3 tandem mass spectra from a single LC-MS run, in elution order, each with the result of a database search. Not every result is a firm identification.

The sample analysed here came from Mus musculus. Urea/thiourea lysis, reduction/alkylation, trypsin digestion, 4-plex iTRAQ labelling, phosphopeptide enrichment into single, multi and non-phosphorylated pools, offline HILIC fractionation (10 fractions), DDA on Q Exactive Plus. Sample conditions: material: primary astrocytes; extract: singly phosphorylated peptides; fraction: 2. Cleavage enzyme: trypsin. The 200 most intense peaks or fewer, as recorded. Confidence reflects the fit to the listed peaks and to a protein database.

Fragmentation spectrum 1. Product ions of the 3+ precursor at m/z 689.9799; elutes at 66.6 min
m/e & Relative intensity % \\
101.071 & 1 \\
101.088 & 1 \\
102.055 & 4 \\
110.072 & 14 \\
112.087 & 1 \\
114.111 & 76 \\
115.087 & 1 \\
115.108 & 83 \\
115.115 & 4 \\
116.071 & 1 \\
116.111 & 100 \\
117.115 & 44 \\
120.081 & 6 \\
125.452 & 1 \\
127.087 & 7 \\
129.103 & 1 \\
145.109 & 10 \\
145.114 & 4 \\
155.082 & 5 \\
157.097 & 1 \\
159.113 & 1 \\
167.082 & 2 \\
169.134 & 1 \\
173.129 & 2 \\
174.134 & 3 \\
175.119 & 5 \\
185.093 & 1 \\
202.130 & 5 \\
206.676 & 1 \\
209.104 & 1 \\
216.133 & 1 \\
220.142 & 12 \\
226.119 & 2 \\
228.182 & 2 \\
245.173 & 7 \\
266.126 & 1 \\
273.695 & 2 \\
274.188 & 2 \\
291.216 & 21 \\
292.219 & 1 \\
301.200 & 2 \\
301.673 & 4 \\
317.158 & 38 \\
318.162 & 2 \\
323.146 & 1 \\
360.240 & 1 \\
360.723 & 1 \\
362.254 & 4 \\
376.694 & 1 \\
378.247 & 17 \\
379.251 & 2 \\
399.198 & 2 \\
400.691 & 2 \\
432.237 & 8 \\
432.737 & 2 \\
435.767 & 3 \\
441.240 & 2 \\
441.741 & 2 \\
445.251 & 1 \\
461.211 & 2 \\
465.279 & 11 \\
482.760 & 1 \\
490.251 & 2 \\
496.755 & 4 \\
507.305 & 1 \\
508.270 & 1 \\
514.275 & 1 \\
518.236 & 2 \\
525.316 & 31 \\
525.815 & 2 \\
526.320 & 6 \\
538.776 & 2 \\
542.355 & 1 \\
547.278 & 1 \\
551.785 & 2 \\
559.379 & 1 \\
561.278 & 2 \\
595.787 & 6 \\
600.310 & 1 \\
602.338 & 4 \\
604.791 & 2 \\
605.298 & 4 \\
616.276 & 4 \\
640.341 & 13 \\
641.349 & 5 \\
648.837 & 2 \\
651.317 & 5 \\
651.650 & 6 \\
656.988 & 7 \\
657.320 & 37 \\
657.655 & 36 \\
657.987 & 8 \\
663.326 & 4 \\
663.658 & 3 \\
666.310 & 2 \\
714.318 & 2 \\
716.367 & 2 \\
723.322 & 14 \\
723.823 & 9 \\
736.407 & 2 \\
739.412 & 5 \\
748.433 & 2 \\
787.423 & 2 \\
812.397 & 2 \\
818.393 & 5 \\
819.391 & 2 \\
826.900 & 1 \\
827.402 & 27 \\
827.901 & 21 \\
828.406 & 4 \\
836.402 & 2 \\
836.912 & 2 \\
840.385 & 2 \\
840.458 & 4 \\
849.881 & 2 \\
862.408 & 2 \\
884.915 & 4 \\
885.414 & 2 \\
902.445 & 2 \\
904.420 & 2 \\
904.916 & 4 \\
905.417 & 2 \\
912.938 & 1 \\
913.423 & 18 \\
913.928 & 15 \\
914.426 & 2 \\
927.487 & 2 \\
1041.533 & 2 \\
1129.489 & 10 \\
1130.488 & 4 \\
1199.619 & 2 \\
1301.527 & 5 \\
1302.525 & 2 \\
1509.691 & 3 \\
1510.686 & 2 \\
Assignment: unassigned

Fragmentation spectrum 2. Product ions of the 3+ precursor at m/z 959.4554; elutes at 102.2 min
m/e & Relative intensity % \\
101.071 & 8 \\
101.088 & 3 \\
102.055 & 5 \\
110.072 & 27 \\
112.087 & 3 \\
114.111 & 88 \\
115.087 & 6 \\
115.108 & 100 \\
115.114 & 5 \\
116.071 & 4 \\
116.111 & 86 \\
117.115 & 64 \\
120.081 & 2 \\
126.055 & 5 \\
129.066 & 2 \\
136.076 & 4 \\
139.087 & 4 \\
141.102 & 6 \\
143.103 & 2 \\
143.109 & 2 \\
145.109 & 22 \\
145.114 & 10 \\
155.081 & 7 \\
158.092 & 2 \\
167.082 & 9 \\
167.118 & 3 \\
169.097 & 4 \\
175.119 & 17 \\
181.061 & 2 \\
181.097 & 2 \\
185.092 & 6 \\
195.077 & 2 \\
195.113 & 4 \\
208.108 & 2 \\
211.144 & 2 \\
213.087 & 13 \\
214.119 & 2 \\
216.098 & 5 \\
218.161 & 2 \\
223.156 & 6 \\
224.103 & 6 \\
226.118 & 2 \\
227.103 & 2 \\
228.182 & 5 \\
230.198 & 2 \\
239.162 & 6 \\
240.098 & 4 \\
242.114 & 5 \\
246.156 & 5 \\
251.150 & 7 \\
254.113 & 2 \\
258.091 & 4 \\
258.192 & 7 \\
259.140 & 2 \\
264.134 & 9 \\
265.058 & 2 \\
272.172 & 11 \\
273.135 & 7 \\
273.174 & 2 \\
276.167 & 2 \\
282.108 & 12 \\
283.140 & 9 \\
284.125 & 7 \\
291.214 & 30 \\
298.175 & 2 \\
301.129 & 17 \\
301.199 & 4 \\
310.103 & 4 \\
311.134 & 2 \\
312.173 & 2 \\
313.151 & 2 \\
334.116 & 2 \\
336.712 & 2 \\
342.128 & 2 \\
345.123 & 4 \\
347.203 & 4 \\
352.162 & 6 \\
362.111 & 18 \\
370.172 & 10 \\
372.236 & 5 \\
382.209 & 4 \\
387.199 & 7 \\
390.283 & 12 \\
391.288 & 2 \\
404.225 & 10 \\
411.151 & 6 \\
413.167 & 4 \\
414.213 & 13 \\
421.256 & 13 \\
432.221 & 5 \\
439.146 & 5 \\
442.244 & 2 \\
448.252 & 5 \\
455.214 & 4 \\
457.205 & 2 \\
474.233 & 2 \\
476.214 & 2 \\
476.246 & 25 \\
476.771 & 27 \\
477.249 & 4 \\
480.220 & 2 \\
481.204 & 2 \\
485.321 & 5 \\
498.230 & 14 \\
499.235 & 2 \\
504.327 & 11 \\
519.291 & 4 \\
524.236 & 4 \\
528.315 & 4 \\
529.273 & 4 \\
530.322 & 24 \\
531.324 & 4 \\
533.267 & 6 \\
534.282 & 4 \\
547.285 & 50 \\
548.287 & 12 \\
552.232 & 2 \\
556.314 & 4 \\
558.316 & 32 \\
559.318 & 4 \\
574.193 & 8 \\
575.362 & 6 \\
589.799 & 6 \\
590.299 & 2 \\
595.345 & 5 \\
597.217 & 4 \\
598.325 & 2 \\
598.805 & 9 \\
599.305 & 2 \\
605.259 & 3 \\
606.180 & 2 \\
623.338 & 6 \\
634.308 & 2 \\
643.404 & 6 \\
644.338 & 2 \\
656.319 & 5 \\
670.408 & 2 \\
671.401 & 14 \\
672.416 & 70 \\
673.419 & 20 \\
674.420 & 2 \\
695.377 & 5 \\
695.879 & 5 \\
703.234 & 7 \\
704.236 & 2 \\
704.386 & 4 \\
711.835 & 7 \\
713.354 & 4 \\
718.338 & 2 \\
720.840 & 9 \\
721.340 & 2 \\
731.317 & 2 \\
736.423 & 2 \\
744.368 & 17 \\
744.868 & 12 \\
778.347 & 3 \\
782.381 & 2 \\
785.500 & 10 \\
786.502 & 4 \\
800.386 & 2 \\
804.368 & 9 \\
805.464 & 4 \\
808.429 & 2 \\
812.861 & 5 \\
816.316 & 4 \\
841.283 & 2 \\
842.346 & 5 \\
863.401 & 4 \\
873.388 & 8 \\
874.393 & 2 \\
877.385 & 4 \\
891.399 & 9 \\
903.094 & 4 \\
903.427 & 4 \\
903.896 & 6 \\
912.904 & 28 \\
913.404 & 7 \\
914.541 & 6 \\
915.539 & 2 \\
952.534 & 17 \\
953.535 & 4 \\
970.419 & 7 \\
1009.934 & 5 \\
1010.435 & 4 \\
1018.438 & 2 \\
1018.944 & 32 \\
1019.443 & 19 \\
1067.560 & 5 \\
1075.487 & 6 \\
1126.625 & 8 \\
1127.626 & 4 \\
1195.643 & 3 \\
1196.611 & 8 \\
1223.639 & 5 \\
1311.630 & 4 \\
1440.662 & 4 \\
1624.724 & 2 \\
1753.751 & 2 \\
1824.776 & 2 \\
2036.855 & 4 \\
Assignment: unidentified

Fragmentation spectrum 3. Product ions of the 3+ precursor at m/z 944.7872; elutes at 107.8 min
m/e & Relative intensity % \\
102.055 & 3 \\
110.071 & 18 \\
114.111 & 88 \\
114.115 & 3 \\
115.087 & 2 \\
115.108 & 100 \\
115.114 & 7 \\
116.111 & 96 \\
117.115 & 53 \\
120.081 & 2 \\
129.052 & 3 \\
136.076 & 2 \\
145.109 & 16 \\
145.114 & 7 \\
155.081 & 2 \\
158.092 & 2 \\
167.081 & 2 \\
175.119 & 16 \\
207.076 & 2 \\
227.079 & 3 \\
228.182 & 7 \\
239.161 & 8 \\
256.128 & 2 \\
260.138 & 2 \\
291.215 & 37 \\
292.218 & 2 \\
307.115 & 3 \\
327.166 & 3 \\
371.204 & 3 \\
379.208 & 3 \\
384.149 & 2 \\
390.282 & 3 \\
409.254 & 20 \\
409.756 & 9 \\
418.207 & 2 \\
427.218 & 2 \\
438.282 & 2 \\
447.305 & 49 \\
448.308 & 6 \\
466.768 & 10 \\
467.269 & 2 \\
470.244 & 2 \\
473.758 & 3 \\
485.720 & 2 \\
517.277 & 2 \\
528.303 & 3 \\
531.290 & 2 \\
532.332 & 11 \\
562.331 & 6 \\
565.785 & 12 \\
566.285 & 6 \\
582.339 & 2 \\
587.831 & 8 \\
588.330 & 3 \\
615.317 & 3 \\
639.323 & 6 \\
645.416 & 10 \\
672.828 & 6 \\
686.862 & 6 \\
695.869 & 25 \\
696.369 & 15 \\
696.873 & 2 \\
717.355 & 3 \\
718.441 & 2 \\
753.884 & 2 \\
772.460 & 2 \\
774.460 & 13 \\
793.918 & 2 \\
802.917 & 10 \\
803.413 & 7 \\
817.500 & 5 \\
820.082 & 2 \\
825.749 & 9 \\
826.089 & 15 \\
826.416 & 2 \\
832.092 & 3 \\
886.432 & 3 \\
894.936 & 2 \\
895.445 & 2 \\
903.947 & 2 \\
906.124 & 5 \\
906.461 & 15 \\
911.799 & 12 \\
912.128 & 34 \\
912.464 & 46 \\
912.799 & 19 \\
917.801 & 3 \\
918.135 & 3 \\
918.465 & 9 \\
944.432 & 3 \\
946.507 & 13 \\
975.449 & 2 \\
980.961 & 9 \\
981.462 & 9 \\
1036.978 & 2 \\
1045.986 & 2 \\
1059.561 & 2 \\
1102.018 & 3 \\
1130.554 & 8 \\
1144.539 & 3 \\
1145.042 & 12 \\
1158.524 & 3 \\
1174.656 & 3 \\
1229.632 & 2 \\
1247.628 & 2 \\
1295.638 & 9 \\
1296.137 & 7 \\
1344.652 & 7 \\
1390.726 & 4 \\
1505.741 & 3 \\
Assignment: no reliable match